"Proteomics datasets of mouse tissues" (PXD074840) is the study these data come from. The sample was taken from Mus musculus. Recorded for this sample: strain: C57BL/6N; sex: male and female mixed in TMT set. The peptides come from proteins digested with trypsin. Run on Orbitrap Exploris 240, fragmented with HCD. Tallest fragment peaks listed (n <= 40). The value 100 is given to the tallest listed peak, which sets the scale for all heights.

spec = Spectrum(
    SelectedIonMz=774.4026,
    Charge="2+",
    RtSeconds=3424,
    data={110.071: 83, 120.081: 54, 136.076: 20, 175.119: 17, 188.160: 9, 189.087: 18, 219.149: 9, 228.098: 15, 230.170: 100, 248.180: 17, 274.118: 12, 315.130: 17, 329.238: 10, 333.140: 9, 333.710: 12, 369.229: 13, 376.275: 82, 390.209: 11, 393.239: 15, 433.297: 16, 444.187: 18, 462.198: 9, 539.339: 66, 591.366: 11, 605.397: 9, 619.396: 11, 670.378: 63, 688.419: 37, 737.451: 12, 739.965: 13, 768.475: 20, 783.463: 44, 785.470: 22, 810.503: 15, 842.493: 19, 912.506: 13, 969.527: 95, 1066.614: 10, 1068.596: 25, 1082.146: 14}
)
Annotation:
  376.275 y1 +K(+229.16)
  539.339 y2 +Y
  670.378 y3 +M
  783.463 y4 +L
  912.506 y5 +E
  969.527 y6 +G
  1068.596 y7 +V
  189.087 b2 +ST
  333.140 b4 +GS
  228.098 b3-H2O
  315.130 b4-H2O
  462.198 b5-H2O
  120.081 F immonium
  136.076 Y immonium
  230.170 tag ion
Suggested sequence: STGSFVGELMYK(+229.16) - secure, 99%
Backbone bonds with an ion: 9 of 11
Protein: Electrogenic aspartate/glutamate antiporter SLC25A13, mitochondrial (Slc25a13, Q9QXX4)
Protein's organism: Mus musculus
Measured neutral mass: 1546.791 Da